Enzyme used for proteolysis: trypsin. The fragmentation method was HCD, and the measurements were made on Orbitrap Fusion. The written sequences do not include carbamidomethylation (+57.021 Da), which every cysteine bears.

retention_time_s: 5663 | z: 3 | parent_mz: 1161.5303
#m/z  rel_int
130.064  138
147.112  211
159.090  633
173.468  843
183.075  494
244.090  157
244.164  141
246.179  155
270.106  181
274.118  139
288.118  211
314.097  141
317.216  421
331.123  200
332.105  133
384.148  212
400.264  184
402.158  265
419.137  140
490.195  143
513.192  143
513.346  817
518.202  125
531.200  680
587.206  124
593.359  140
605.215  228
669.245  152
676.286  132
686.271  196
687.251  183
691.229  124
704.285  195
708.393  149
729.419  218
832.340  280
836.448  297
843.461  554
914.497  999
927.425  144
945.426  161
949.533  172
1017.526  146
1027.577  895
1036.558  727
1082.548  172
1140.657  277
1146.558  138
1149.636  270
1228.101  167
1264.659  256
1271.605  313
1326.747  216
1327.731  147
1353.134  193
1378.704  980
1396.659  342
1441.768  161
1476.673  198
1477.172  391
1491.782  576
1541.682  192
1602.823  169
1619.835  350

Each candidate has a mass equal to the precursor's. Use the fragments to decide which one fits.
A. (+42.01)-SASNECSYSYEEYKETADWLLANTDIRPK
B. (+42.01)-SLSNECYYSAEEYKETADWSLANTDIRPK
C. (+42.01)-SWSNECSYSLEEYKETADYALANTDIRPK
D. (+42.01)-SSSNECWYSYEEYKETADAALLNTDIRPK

A: (+42.01)-SASNECSYSYEEYKETADWLLANTDIRPK. In terms of matched b and y ions, the counts are 22 for A, 8 for B, 8 for C and 8 for D.

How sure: almost certain, 99%
Peaks accounted for:
147.112 y1
159.090 immonium W
183.075 b2-H2O
244.090 NE internal
244.164 y2
270.106 b3-H2O
288.118 b3
331.123 SNE internal
384.148 b4-H2O
400.264 y3
402.158 b4
513.192 b5-H2O
513.346 y4
531.200 b5
691.229 b6
729.419 y6
843.461 y7
914.497 y8
1017.526 y17 2+
1027.577 y9
1140.657 y10
1146.558 y19 2+
1228.101 y20 2+
1271.605 y21 2+
1326.747 y11
1353.134 y22 2+
1396.659 y23 2+
1441.768 y12
1476.673 y24 2+
1477.172 y24 2+ 13C